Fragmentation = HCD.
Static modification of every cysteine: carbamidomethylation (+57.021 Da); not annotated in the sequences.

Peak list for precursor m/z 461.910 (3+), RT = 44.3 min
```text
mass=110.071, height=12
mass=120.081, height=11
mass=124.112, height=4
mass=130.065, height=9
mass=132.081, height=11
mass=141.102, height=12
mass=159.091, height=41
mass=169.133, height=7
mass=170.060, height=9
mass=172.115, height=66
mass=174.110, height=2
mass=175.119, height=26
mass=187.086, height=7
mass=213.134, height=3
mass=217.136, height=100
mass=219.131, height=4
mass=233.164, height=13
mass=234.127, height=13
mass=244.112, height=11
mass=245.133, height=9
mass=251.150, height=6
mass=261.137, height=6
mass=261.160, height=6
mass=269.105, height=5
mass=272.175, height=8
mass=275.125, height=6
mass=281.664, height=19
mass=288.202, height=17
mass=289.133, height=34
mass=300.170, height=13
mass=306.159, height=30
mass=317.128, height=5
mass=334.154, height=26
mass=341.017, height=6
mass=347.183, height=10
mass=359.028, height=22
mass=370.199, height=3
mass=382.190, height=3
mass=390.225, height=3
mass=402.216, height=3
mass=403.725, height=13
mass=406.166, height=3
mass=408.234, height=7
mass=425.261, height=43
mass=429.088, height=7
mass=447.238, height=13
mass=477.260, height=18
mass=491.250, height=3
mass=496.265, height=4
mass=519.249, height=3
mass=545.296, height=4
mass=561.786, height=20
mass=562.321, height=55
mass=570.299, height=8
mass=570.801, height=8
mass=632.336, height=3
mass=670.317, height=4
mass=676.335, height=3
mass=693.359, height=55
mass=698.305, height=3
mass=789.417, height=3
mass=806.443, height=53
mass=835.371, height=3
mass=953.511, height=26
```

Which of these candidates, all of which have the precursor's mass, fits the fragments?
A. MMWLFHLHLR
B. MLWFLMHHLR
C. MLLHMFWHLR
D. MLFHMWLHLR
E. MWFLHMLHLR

Choice B (MLWFLMHHLR). Matches (b and y ions) = 4 for A, 14 for B, 6 for C, 6 for D and 6 for E.

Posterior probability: 0.99
Interpreted peaks: 110.071 (H immonium) | 120.081 (F immonium) | 159.091 (W immonium) | 175.119 (y1) | 213.134 (y3^2) | 217.136 (a2) | 233.164 (int(FL-CO)) | 245.133 (b2) | 251.150 (int(HL)) | 261.160 (int(FL)) | 269.105 (int(MH)) | 272.175 (int(LW-CO)) | 275.125 (int(HH)) | 281.664 (y4^2) | 288.202 (y2) | 300.170 (int(LW)) | 306.159 (int(WF-CO)) | 334.154 (int(WF)) | 347.183 (y5^2) | 382.190 (int(LMH)) | 403.725 (y6^2) | 406.166 (int(MHH)) | 408.234 (y3-NH3) | 425.261 (y3) | 447.238 (int(LWF)) | 477.260 (y7^2) | 519.249 (int(LMHH)) | 545.296 (y4-NH3) | 561.786 (y8-NH3^2) | 562.321 (y4) | 570.299 (y8^2) | 570.801 (y8^2 isotope) | 676.335 (y5-NH3) | 693.359 (y5) | 789.417 (y6-NH3) | 806.443 (y6) | 953.511 (y7)